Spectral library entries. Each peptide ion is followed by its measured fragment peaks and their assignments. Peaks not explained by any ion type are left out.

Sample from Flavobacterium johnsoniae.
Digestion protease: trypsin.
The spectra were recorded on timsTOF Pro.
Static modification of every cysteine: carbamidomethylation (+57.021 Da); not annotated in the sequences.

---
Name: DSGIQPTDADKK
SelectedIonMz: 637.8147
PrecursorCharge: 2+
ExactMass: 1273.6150
Mz: [1274.619, 902.456, 885.434, 884.447, 774.400, 756.378, 629.302, 628.294, 580.304, 576.296, 571.791, 536.787, 527.772, 508.268, 501.231, 461.273, 442.728, 385.171, 373.169, 345.177, 260.088, 242.075]
abundance: [10000, 1937, 1877, 530, 6494, 354, 490, 357, 171, 211, 173, 643, 211, 168, 482, 181, 643, 168, 1274, 857, 176, 337]
label: ["precursor", "y8", "y8-NH3", "y8-H2O", "y7", "y7-H2O", "precursor-NH3++", "int(PTDADK)", "y11++", "y5", "y11-NH3++", "y10++", "y10-H2O++", "y9++", "b5", "y4", "y8-H2O++", "int(PTDA)", "b4", "a4", "b3", "b3-H2O"]
Confidence: high

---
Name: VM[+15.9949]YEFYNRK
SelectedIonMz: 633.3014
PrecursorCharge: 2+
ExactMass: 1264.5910
Mz: [1166.530, 1019.491, 856.432, 727.384, 624.796, 601.302, 580.319, 563.296, 440.147, 247.109]
abundance: [8588, 10000, 1282, 7944, 1715, 9387, 2981, 1744, 1729, 1103]
label: ["y8", "y7", "y6", "y5", "precursor-NH3++", "precursor-CH4SO++", "y4", "y4-NH3", "int(M[+15.9949]YE)", "b2"]
Confidence: high

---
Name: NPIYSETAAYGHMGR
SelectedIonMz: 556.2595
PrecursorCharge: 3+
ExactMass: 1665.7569
Mz: [791.361, 728.332, 720.319, 703.293, 672.300, 671.795, 590.262, 538.235, 483.216, 363.179, 325.190, 279.134]
abundance: [5762, 2396, 8022, 2812, 3230, 3125, 10000, 3333, 2639, 3125, 5762, 2327]
label: ["y7", "y13++", "y6", "y6-NH3", "y12++ isotope", "y12++", "y11++", "y10-NH3++", "y4-NH3", "y3", "b3", "y5++"]
Confidence: high

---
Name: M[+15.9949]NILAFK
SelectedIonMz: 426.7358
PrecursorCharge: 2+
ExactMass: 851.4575
Mz: [591.385, 478.300, 294.178]
abundance: [6606, 10000, 982]
label: ["y5", "y4", "y2"]
Confidence: high